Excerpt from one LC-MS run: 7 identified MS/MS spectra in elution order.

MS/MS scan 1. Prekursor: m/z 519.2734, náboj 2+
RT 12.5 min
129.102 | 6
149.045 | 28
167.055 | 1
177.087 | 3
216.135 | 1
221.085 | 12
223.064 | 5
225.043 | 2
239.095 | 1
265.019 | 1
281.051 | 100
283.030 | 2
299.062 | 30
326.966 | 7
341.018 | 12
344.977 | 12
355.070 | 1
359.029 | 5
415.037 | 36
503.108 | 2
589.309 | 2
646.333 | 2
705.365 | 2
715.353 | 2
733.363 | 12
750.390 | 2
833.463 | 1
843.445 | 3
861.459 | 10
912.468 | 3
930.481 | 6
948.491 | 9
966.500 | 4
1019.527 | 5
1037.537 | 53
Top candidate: RPTYAGSKSA (0.90)
Intensity explained: 27% | Bond coverage: 5 of 9 | Stretches of unproven order: R1-A5
Peak labels: 177.087 y2; 589.309 b5; 646.333 b6; 705.365 a7; 715.353 b7-H2O; 733.363 b7; 833.463 a8; 843.445 b8-H2O; 861.459 b8; 930.481 b9-H2O; 948.491 b9; 1037.537 prec

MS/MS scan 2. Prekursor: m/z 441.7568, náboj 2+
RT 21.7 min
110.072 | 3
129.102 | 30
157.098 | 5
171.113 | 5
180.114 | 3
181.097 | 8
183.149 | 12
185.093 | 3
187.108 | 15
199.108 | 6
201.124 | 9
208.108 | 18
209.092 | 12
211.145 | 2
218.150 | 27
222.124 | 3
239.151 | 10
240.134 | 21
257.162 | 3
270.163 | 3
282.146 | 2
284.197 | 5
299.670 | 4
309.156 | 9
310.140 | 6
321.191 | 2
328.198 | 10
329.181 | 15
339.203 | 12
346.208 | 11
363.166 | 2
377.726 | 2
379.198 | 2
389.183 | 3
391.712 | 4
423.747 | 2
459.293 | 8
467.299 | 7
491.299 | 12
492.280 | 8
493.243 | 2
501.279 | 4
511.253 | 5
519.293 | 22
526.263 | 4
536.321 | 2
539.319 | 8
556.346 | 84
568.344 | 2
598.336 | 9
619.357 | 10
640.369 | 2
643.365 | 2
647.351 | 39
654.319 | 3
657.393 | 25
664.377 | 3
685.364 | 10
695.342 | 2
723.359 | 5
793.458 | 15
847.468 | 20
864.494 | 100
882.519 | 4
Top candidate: QPTPIQKA (0.99)
Intensity explained: 54% | Bond coverage: 7 of 7 | From protein: Probable ATP-dependent RNA helicase DDX27 (DDX27, Q96GQ7) | Stretches of unproven order: none
Peak labels: 171.113 internal PT-CO; 181.097 internal PT-H2O; 183.149 internal PI-CO; 199.108 internal PT; 201.124 y2-NH3; 208.108 b2-H2O; 209.092 b2-NH3; 211.145 internal PI; 218.150 y2; 257.162 internal QK; 270.163 y5-NH3^2; 309.156 b3-H2O; 310.140 b3-NH3; 328.198 y3-H2O; 329.181 y3-NH3; 339.203 internal PIQ; 346.208 y3; 377.726 y7^2; 459.293 y4; 467.299 internal PIQK; 519.293 b5-H2O; 539.319 y5-NH3; 556.346 y5; 640.369 y6-NH3; 647.351 b6-H2O; 657.393 y6; 793.458 b7

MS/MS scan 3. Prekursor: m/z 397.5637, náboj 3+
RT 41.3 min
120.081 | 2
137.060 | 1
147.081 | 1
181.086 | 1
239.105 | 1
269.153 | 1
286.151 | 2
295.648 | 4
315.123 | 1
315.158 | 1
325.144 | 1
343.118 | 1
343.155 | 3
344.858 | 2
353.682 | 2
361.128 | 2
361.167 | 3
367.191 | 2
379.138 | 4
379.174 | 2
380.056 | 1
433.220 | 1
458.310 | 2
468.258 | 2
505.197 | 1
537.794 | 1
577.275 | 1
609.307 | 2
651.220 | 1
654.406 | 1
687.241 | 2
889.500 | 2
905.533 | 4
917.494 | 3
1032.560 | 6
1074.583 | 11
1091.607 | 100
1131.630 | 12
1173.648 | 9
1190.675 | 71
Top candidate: REFSGRALRV (0.90)
Intensity explained: 33% | Bond coverage: 5 of 9 | Stretches of unproven order: R1-E2, S4-G5, A7-L8, R9-V10
Peak labels: 120.081 immonium F; 286.151 b2; 367.191 b6^2; 433.220 b3; 458.310 y4; 577.275 b5; 654.406 y6-NH3; 889.500 a8; 905.533 y8; 917.494 b8; 1190.675 prec

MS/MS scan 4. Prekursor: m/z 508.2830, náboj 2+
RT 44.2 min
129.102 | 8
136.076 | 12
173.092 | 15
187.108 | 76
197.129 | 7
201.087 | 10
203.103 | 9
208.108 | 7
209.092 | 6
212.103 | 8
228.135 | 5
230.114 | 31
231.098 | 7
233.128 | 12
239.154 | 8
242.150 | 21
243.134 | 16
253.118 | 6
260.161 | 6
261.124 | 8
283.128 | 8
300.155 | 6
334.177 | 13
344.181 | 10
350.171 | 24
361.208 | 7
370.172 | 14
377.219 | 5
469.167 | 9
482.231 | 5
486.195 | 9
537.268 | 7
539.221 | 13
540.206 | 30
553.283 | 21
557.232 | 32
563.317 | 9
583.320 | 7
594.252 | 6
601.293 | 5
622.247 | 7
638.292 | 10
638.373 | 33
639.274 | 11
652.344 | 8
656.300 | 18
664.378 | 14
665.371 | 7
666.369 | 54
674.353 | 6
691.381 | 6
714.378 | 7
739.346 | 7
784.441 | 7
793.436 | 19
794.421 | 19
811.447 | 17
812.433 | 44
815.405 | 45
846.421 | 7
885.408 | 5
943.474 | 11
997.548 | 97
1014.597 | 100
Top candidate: QPVQTKFPA (0.99)
Intensity explained: 20% | Bond coverage: 4 of 8 | From protein: Tight junction protein 1 (TJP1, Q07157) | Stretches of unproven order: Q1-V3, T5-K6, P8-A9
Peak labels: 187.108 y2; 208.108 b2-H2O; 209.092 b2-NH3; 334.177 y3; 537.268 b5-NH3; 563.317 y5; 664.378 b6-H2O; 665.371 b6-NH3; 674.353 y6-NH3; 691.381 y6; 811.447 b7-H2O; 812.433 b7-NH3
Probably co-isolated: QENNAVTQI (2+), giving 260.161 y2; 361.208 y3; 486.195 b4; 557.232 b5; 656.300 b6; 885.408 b8

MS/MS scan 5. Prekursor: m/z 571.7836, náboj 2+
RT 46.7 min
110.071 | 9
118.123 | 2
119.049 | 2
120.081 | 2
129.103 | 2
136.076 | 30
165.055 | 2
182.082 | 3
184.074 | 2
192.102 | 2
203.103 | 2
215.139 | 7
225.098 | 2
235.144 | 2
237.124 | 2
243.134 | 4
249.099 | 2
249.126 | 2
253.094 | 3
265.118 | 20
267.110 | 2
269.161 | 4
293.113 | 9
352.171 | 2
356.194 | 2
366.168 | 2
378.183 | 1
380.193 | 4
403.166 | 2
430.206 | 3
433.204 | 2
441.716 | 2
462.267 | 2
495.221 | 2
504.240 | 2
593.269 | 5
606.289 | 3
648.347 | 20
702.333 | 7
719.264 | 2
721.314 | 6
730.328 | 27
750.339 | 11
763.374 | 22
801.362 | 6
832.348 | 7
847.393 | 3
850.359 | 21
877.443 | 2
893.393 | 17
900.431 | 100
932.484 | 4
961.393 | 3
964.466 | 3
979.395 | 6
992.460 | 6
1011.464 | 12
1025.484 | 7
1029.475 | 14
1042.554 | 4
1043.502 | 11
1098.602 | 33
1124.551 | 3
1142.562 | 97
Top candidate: IEHDWRSTV (0.99)
Intensity explained: 50% | Bond coverage: 6 of 8 | From protein: Wolframin (WFS1, O76024) | Stretches of unproven order: R6-T8
Peak labels: 110.071 immonium H; 215.139 a2; 243.134 b2; 380.193 b3; 441.716 y7-H2O^2; 462.267 y4; 495.221 b4; 504.240 b8-H2O^2; 648.347 y5; 763.374 y6; 900.431 y7; 1011.464 y8-H2O; 1025.484 b8; 1029.475 y8; 1142.562 prec

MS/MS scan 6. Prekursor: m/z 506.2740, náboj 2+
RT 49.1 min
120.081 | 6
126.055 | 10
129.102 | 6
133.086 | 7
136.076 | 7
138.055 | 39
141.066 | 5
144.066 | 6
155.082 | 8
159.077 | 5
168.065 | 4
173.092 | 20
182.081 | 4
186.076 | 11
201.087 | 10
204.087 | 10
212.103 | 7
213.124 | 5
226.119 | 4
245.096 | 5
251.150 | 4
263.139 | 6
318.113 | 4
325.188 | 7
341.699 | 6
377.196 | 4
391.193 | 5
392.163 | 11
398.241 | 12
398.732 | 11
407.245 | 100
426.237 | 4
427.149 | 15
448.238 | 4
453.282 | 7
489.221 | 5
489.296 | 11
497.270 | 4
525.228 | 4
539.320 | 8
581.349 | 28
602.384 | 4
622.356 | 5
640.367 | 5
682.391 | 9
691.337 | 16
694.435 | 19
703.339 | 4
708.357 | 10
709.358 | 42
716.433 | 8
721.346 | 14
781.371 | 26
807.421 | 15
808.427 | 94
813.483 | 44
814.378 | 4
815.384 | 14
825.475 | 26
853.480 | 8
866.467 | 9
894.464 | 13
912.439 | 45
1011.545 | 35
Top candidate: GEMLGRHIV (0.90)
Intensity explained: 19% | Bond coverage: 5 of 8 | From protein: N-acetyl-D-glucosamine kinase (NAGK, Q9UJ70) | Stretches of unproven order: G1-E2, G5-H7
Peak labels: 159.077 a2; 318.113 b3; 391.193 b7^2; 497.270 prec-H2O^2; 581.349 y5; 694.435 y6; 781.371 b7; 825.475 y7; 866.467 a8; 894.464 b8; 1011.545 prec

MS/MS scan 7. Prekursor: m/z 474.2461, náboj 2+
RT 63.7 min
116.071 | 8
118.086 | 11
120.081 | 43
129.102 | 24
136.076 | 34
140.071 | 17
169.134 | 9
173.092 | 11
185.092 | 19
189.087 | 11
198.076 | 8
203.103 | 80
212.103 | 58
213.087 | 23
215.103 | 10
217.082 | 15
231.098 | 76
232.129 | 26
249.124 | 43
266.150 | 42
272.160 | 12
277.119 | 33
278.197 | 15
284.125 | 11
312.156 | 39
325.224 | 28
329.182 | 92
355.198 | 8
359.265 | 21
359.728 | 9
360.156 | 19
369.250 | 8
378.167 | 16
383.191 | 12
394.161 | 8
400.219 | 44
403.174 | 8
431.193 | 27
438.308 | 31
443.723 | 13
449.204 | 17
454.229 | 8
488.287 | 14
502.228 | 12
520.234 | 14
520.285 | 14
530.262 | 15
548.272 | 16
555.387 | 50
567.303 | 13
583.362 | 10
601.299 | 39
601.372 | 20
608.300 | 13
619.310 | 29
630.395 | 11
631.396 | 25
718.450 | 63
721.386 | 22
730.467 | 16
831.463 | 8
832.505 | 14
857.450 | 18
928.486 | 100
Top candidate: FETAVAPNV (0.99)
Intensity explained: 34% | Bond coverage: 7 of 8 | From protein: Ski oncogene (SKI, P12755) | Stretches of unproven order: F1-E2
Peak labels: 118.086 y1; 120.081 immonium F; 215.103 y2-NH3; 232.129 y2; 249.124 a2; 272.160 internal TAV; 277.119 b2; 312.156 y3-NH3; 329.182 y3; 360.156 b3-H2O; 378.167 b3; 383.191 y4-NH3; 400.219 y4; 431.193 b4-H2O; 449.204 b4; 530.262 b5-H2O; 548.272 b5; 601.299 b6-H2O; 619.310 b6
Probably co-isolated: TEYPVKIV (2+), giving 231.098 b2; 359.265 y3; 394.161 b3; 555.387 y5; 718.450 y6; 831.463 b7

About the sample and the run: Biological source: Homo sapiens. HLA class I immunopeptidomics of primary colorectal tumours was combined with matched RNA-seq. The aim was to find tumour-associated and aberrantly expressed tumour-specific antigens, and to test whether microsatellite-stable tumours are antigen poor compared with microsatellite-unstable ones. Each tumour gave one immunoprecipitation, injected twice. Conditions of this sample: material: primary tumor tissue (large intestine); clinical group: mucinous adenocarcinoma; extract: HLA class I peptides (W6/32 immunoprecipitation). No protease was added before measurement. MS/MS acquired on Orbitrap Ascend.